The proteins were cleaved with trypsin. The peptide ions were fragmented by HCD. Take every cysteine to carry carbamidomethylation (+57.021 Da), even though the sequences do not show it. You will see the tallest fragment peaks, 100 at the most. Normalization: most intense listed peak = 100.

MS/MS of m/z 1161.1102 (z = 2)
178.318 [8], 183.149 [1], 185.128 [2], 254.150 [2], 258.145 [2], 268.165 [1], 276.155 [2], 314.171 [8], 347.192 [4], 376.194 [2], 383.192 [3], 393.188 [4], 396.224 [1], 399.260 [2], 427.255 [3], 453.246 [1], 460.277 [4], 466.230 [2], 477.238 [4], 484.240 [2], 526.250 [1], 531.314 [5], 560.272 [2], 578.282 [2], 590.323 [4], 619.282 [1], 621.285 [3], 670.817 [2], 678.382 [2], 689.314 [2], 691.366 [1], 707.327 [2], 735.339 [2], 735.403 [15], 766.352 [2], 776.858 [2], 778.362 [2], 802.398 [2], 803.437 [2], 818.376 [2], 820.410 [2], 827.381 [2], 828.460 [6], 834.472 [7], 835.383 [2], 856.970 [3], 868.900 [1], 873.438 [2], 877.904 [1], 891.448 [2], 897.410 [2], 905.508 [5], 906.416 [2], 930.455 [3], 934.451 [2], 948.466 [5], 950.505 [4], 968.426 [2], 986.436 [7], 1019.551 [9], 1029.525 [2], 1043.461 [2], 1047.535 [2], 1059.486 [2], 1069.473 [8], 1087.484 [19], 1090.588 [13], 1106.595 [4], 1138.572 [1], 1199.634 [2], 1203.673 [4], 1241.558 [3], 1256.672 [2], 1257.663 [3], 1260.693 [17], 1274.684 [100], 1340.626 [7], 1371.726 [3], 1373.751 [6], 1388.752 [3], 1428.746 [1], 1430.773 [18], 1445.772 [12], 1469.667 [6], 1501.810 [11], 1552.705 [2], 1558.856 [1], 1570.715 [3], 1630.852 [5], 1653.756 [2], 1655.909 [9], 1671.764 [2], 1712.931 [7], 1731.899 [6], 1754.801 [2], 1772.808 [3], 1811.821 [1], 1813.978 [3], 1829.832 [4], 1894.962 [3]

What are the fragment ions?
1274.68,y13
1430.77,y15
1501.81,y16
314.17,b3
1731.90,b17
1373.75,y14
948.47,b9
1630.85,y17
590.32,b5
1106.60,y11
950.51,y9
477.24,y5
1894.96,y19
930.46,b9-H2O
1257.66,y13-NH3
1371.73,b14
427.26,b4
376.19,y4
185.13,b2
803.44,y8
1029.53,b10-H2O
399.26,a4
1047.54,b10
802.40,b7-H2O
1256.67,y13-H2O
820.41,b7
254.15,internal-GVP
891.45,b8
873.44,b8-H2O
268.17,internal-VPA
691.37,b6

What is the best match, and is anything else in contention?
LAEIYTEAGVPAGVFNVLTGSGR
Confidence: 0.99

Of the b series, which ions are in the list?
b2, b3, b4, b5, b6, b7, b8, b9, b10, b14 and b17.